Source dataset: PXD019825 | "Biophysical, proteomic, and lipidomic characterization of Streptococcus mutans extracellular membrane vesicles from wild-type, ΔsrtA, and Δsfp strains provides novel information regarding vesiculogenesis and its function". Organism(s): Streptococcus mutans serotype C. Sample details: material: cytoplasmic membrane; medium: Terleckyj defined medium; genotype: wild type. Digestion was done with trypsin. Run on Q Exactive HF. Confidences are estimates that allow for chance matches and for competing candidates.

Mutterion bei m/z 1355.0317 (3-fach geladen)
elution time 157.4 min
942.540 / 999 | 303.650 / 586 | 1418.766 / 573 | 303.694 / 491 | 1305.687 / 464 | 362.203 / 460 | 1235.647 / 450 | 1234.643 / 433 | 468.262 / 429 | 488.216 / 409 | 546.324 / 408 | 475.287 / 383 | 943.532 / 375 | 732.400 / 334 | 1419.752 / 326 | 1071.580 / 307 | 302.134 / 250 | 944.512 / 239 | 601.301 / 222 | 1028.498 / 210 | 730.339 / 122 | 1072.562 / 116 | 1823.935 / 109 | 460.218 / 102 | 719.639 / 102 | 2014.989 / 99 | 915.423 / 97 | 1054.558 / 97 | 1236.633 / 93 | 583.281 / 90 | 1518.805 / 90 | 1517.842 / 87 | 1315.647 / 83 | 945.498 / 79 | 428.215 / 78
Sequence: TAEWIEGQITADLKGLSAEQVSSMVIAYEPIWAIGTGK
P(correct): 0.90
Competing matches: none close
Molecular formula: C183H288N44O58S
Theoretical neutral mass: 4062.0660 Da
Precursor error: +1.8 ppm
Bonds covered: 16 of 37
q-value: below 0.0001
Taxon: Streptococcus mutans
Stretches of unproven order: T1-E3, G7-Q8, T10-M24, P30-I31, G35-K38
Peak labels: 302.134 [b3], 362.203 [y4], 428.215 [internal IEGQ], 460.218 [a4], 468.262 [internal PIWA], 475.287 [y5], 488.216 [b4], 546.324 [y6], 583.281 [b5-H2O], 601.301 [b5], 730.339 [b6], 732.400 [y7], 915.423 [b8], 942.540 [y9], 1028.498 [b9], 1054.558 [y10-NH3], 1071.580 [y10], 1234.643 [y11], 1235.647 [y11 isotope], 1305.687 [y12], 1418.766 [y13], 1517.842 [y14]